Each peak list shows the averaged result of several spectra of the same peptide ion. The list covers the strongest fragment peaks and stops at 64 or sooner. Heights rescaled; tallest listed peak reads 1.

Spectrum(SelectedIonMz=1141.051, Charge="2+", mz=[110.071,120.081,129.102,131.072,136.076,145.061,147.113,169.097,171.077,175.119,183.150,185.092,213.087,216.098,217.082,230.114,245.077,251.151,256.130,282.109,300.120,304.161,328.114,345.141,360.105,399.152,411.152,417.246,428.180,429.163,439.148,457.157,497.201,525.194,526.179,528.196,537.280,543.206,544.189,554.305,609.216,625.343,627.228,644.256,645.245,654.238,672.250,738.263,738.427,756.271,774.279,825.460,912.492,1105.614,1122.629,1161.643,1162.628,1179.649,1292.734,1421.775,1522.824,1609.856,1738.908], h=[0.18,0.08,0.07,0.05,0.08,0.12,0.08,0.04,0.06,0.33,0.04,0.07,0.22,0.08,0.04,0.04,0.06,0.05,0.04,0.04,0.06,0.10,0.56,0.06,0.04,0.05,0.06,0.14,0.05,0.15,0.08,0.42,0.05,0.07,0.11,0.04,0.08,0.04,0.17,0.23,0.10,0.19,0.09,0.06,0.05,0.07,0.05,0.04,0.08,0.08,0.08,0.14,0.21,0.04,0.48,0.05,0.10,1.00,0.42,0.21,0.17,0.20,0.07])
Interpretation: SGAPDDESTELGPLSSLAHLER [99%]
Elemental formula: C95H153N27O38
Calculated monoisotopic mass: 2280.0870 Da
Matched intensity: 81%
Bonds covered: 18 of 21
Organism: Escherichia coli
Residues the ladder does not order: S1-G2, P4-D5, P13-L14
Interpreted peaks:
y1	175.119
y2	304.161
y3	417.246
y4	554.305
y5	625.343
y6	738.427
y7	825.460
y8	912.492
y10	1122.629
y11	1179.649
y12	1292.734
y13	1421.775
y14	1522.824
y15	1609.856
y16	1738.908
b2	145.061
b3	216.098
b5	428.180
b6	543.206
b7	672.250
y4-NH3	537.280
y11-H2O	1161.643
y11-NH3	1162.628
b6-H2O	525.194
b7-H2O	654.238
a7	644.256
int AP	169.097
int PD-CO	185.092
int PD	213.087
int ES	217.082
int DE	245.077
int HL	251.151
int PDD	328.114
int DDE	360.105
int APDD	399.152
int PDDE	457.157
int PDDES	544.189
int PDDEST	645.245
Imm-H	110.071

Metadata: Material from Escherichia coli was analysed. Fragmentation = HCD.